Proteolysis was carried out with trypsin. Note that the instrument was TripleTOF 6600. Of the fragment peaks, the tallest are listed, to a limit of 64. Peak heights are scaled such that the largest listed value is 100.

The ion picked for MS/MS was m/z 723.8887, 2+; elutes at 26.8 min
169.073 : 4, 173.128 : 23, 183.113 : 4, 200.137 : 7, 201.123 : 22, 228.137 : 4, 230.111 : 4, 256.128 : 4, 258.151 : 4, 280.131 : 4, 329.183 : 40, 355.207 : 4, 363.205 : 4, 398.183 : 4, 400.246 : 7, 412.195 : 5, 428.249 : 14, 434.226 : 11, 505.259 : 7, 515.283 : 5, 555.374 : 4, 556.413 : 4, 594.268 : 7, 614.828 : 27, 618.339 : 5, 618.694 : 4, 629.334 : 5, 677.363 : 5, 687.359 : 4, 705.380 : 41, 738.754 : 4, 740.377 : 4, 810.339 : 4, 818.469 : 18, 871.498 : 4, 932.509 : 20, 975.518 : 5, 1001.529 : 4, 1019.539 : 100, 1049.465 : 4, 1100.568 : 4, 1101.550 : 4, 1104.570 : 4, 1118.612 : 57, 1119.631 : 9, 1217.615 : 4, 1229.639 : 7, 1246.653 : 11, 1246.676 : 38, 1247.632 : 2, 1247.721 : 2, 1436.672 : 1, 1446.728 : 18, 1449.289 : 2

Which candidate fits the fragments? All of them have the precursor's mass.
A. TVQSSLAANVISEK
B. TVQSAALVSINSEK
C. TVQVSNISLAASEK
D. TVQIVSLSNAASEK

Option: C; peptide: TVQVSNISLAASEK. How many b and y ions does each candidate match? 5 for A, 4 for B, 14 for C and 6 for D.

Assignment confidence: probable, 90%
Peak assignments: 434.226: y4 | 505.259: y5 | 618.339: y6 | 705.380: y7 | 818.469: y8 | 932.509: y9 | 1019.539: y10 | 1118.612: y11 | 1246.653: y12 | 201.123: b2 | 329.183: b3 | 428.249: b4 | 515.283: b5 | 629.334: b6 | 687.359: y7-H2O | 1001.529: y10-H2O | 1229.639: y12-NH3 | 614.828: y12-H2O++ | 183.113: b2-H2O | 173.128: a2